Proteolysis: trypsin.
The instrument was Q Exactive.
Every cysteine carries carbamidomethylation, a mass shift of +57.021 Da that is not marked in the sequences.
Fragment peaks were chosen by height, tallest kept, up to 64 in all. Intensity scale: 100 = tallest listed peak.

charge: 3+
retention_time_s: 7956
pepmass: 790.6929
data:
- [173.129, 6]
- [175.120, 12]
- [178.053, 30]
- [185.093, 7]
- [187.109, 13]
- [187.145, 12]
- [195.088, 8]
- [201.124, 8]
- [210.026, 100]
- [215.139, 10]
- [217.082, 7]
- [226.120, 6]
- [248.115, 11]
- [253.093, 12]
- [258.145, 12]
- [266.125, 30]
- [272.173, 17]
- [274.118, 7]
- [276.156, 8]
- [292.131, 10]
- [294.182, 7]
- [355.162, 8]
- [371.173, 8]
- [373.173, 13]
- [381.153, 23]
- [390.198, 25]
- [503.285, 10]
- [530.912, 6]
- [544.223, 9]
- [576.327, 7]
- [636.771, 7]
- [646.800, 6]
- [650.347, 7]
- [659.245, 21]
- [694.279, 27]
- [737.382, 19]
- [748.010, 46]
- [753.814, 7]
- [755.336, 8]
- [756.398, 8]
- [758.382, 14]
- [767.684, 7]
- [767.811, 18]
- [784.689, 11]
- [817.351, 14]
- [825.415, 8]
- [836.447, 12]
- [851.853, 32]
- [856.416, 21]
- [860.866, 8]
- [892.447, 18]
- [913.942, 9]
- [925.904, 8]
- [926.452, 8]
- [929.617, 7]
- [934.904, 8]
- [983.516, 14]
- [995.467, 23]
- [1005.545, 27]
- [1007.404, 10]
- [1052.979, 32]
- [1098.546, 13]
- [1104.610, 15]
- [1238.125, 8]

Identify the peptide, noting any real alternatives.
- AGHDYDGGRDLDDFVSFINEK (99%)

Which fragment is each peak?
{"187.109": "VS internal", "195.088": "GH internal", "248.115": "b3-H2O", "253.093": "HD internal", "258.145": "y2-H2O", "266.125": "b3", "276.156": "y2", "373.173": "y3-NH3", "381.153": "b4", "390.198": "y3", "503.285": "y4", "544.223": "b5", "636.771": "b12^2+", "650.347": "y5", "659.245": "b6", "694.279": "b13^2+", "737.382": "y6", "748.010": "y19^3+", "767.811": "b14^2+", "784.689": "p-H2O^3+", "817.351": "b15^2+", "836.447": "y7", "851.853": "b16-H2O^2+", "856.416": "y15^2+", "860.866": "b16^2+", "913.942": "y16^2+", "983.516": "y8", "995.467": "y17^2+", "1052.979": "y18^2+", "1098.546": "y9"}